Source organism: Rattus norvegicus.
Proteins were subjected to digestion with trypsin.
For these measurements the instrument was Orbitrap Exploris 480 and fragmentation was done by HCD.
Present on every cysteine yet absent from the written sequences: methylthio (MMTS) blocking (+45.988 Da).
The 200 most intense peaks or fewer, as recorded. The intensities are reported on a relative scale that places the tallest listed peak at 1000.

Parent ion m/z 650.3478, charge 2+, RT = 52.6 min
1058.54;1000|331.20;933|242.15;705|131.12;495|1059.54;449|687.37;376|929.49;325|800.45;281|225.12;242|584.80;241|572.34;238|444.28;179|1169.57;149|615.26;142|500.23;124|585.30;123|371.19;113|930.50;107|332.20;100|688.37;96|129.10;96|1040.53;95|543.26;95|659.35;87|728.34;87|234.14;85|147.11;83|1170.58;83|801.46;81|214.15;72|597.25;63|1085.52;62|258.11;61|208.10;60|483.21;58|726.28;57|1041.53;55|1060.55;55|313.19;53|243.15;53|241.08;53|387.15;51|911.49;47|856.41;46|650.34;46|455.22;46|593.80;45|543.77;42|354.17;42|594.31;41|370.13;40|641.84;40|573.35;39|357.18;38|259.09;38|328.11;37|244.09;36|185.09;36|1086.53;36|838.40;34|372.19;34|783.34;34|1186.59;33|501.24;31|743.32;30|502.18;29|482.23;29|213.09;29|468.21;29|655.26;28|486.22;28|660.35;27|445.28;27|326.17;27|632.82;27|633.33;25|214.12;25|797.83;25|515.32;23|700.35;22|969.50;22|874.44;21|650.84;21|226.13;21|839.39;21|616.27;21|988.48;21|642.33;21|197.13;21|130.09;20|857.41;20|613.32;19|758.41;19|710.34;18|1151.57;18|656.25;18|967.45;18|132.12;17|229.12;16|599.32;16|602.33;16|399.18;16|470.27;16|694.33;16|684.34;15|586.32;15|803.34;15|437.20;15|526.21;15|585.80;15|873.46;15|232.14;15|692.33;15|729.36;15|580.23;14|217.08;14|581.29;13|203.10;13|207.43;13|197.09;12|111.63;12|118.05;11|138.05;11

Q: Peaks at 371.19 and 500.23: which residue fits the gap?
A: Measured gap 129.04 versus residue mass 129.04: a match to glutamate (E).

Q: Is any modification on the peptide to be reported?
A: None.

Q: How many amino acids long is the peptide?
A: The peptide has 12 residues.

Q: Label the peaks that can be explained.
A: 147.11 [y1 +K] | 234.14 [y2 +S] | 331.20 [y3 +P] | 444.28 [y4 +L] | 515.32 [y5 +A] | 572.34 [y6 +G] | 687.37 [y7 +D] | 800.45 [y8 +I] | 929.49 [y9 +E] | 1058.54 [y10 +E] | 1186.59 [y11 +Q] | 593.80 [y11^2] | 242.15 [b2 +LQ] | 371.19 [b3 +E] | 500.23 [b4 +E] | 613.32 [b5 +I] | 728.34 [b6 +D] | 856.41 [b8 +GA] | 969.50 [b9 +L] | 129.10 [y1-18] | 130.09 [y1-17] | 313.19 [y3-18] | 911.49 [y9-18] | 1040.53 [y10-18] | 1169.57 [y11-17] | 584.80 [y11-18^2] | 225.12 [b2-17] | 354.17 [b3-17] | 482.23 [b4-18] | 483.21 [b4-17] | 710.34 [b6-18] | 838.40 [b8-18] | 214.15 [a2] | 700.35 [a6] | 650.34 [prec^2] | 185.09 [internal PS] | 229.12 [internal ID] | 241.08 [internal EE-18] | 244.09 [internal DGA] | 258.11 [internal QE] | 259.09 [internal EE] | 357.18 [internal IDGA] | 387.15 [internal QEE] | 226.13 [b2-17 M+1] | 243.15 [b2 M+1] | 332.20 [y3 M+1] | 445.28 [y4 M+1] | 501.24 [b4 M+1] | 573.35 [y6 M+1] | 585.30 [y11-18^2 M+1] | 585.80 [y11-18^2 M+2] | 594.31 [y11^2 M+1] | 650.84 [prec^2 M+1] | 688.37 [y7 M+1] | 801.46 [y8 M+1] | 839.39 [b8-18 M+1] | 857.41 [b8 M+1] | 930.50 [y9 M+1] | 1041.53 [y10-18 M+1] | 1059.54 [y10 M+1] | 1060.55 [y10 M+2] | 1170.58 [y11-17 M+1]

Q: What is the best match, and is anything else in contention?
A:
#1 LQEEIDGALPSK (high)